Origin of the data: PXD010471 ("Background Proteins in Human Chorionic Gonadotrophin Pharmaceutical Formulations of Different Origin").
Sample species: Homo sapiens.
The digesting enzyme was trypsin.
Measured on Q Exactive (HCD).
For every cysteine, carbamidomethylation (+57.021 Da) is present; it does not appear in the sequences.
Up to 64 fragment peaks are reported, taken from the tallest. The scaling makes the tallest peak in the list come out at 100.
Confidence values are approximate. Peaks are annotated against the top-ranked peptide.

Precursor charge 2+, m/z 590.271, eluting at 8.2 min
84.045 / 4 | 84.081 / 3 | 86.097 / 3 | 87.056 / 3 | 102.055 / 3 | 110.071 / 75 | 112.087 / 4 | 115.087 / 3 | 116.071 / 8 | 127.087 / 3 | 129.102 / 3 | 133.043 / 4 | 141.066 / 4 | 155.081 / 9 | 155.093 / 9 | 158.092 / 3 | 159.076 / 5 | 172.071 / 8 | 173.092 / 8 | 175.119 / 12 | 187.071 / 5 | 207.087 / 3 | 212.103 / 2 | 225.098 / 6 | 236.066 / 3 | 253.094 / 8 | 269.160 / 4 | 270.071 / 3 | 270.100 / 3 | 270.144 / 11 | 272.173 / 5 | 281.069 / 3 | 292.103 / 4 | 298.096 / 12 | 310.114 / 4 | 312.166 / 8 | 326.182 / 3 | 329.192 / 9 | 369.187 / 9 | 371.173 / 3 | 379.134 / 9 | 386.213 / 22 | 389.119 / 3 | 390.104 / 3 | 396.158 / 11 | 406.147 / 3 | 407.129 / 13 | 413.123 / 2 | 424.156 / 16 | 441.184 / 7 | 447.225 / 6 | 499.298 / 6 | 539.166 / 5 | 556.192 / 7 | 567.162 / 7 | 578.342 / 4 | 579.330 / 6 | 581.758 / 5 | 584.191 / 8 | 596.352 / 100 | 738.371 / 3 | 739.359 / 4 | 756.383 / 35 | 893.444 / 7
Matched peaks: 175.119: y1 | 329.192: y3 | 386.213: y4 | 499.298: y5 | 596.352: y6 | 756.383: y7 | 893.444: y8 | 447.225: y8 2+ | 172.071: b2 | 424.156: b4 | 584.191: b5 | 158.092: y1-NH3 | 312.166: y3-NH3 | 369.187: y4-NH3 | 579.330: y6-NH3 | 739.359: y7-NH3 | 270.071: b3-NH3 | 406.147: b4-H2O | 407.129: b4-NH3 | 567.162: b5-NH3 | 87.056: a1 | 556.192: a5 | 581.758: parent-NH3 2+ | 127.087: int. GP-CO | 155.081: int. GP | 212.103: int. GPG | 225.098: int. DH-CO | 253.094: int. DH | 270.100: int. HC-CO | 298.096: int. HC | 310.114: int. GDH | 371.173: int. CPL | 413.123: int. DHC | 86.097: imm. L/I | 110.071: imm. H | 112.087: imm. R-NH3 | 133.043: imm. C(cam)
Match: NGDHCPLGPGR (very high, 99%)
Modifications: only the fixed ones
Matched intensity: 76%
Taxon: Homo sapiens
Stretches of unproven order: N1-G2, P9-G10